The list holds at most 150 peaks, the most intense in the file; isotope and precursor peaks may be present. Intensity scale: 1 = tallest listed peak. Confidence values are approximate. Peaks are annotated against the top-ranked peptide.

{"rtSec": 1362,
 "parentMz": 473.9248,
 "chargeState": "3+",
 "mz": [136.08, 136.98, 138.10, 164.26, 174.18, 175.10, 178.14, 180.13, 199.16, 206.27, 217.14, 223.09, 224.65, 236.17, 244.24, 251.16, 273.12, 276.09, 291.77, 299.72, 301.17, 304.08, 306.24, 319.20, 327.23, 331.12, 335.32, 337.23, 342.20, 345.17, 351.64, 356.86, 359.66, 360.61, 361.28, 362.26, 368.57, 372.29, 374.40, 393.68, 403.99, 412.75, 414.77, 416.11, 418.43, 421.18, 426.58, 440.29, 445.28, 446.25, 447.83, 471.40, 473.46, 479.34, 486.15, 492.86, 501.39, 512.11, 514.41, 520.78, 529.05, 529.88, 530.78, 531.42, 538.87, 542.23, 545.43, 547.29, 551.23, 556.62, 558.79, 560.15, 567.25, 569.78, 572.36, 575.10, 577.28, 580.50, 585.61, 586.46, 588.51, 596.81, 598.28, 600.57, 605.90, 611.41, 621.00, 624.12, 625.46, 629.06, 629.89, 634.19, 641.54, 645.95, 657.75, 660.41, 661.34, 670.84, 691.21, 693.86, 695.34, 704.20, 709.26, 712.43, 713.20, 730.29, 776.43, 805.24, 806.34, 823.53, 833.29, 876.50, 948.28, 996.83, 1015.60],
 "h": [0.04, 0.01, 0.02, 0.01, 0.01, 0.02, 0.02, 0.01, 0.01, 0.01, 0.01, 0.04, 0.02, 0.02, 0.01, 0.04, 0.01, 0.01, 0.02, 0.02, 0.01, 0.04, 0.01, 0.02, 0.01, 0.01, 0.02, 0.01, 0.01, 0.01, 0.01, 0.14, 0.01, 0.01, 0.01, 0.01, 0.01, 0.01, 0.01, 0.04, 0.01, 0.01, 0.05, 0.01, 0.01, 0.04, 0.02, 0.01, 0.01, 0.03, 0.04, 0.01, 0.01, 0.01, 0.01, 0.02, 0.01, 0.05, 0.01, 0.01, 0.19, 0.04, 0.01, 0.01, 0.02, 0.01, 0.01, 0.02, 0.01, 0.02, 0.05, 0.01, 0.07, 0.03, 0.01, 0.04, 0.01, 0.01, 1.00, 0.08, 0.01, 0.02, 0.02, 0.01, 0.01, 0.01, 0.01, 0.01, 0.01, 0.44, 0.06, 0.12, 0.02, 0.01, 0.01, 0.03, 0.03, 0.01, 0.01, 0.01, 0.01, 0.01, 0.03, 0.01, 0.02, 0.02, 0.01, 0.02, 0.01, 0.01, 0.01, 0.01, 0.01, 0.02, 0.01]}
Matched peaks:
a(2)	223.09
b(2)	251.16
y(6)^2+	356.86
y(9)^2+	529.05
y(10)^2+	585.61
y(11)^2+	629.06
Best hit: YSLNDDLKPAKR
Assignment confidence: near certain, 99%
Other possibilities: nothing close
Chemical formula: C62H102N18O20; Monoisotopic mass: 1418.7518 Da; Error: +0.6 ppm; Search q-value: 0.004; Protein's organism: Homo sapiens; Neutral mass: 1418.753 Da; Termini: one end was not made by the enzyme; Residues the ladder does not order: N4-D6, L7-R12

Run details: The analysed material came from Homo sapiens. Conditions of this sample: material: blood plasma, immunodepleted of 14 abundant proteins. Enzymatic digestion was performed using trypsin. The peptide ions were fragmented by CID; the mass spectrometer was LTQ Orbitrap Elite. Expect fragment mass errors of up to 0.5 m/z.